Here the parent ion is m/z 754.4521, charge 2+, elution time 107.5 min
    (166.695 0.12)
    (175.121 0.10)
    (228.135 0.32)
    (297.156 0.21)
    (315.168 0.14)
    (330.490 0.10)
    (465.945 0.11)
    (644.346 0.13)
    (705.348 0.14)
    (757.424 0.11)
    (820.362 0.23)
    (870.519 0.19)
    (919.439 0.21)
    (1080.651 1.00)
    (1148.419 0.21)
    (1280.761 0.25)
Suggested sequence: VQSLPLLLNQAGVR [0.99]
Molecular formula: C67H118N20O19
Calculated monoisotopic mass: 1506.8882 Da
Mass error: +1.0 ppm
Explained intensity: 68%
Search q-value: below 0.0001
Protein: N-sulfoglucosamine sulfohydrolase (Sgsh, Q9JHK6)
Observed mass: 1506.890 Da
Order taken from the database: V1-Q2, P5-L6, N9-V13
Ion assignments: 175.121 y1, 228.135 b2, 297.156 b3-H2O, 315.168 b3, 644.346 y6, 757.424 y7, 870.519 y8, 1080.651 y10, 1280.761 y12

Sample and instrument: The sample comes from Mus musculus. The sample was digested using trypsin. The instrument was Orbitrap Exploris 480, and the fragmentation method was HCD.